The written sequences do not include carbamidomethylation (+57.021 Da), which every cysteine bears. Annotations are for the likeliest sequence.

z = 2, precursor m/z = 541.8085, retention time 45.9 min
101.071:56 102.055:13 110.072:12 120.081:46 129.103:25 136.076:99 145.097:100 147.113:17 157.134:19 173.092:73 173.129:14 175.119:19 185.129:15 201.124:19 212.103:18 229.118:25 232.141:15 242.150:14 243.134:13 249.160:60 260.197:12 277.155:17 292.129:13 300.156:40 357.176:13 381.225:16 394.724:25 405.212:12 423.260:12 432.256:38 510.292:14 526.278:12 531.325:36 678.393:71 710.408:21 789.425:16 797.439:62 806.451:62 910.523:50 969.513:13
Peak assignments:
y1 +K 147.113
y2 +L 260.197
y3 +Y 423.260
y4 +S 510.292
y6 +SL 710.408
y7 +S 797.439
y8 +L 910.523
b2 +TA 173.092
y1-H2O 129.103
a2 145.097
immonium Y 136.076
Interpretation: TALSSLSYLK, probability 0.99
Mods: none
Mass error: +0.5 ppm
Matched intensity: 40%
Cleavages seen: 7 of 9
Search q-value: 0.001
Measured neutral mass: 1081.602 Da
Residues whose order the peaks leave open: T1-A2, S5-L6
Another precursor seems to contribute: LYQFVTVGR [z=2] - y1 175.119, y2 232.141, b2 277.155, b3 405.212, y4 432.256, y5 531.325, y6 678.393, y7 806.451, y8 969.513

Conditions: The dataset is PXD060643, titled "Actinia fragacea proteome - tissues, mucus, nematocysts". Source organism: Actinia fragacea. Conditions of this sample: extract: SDT buffer protein extract, trypsin digest. Peptides were generated by digestion with trypsin. Tandem mass spectra were obtained on Q Exactive HF by means of HCD fragmentation.